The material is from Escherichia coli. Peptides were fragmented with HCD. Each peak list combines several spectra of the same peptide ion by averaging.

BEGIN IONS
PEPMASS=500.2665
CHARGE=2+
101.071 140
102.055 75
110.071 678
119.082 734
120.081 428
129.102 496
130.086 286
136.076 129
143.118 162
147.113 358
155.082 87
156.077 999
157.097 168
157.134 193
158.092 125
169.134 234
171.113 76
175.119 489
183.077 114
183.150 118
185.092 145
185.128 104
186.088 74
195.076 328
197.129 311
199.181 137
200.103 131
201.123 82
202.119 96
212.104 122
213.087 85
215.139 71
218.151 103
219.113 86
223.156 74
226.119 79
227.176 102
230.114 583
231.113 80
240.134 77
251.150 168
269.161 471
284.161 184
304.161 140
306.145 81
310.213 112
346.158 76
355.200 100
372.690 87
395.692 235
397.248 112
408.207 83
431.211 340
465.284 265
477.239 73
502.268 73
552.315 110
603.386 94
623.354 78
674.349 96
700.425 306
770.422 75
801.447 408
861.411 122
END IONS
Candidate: TQFASPVLH
Posterior probability: 0.99
Bonds covered: 6 of 8
Protein match: Nicotinate phosphoribosyltransferase (pncB, P18133)
Species: Escherichia coli
Residues the ladder does not order: T1-Q2, P6-V7
Annotated peaks: y1 (156.077) | imm. H (110.071) | b2 (230.114) | y2 (269.161) | imm. F (120.081) | y4 (465.284) | int. SPV (284.161) | y2-H2O (251.150) | imm. Q (101.071) | b2-H2O (212.104) | int. SPVL (397.248) | int. PVL (310.213) | y5 (552.315) | int. ASPV (355.200) | a2 (202.119) | b2-NH3 (213.087) | int. FAS (306.145) | b2 isotope (231.113) | y6 (623.354) | y7 (770.422)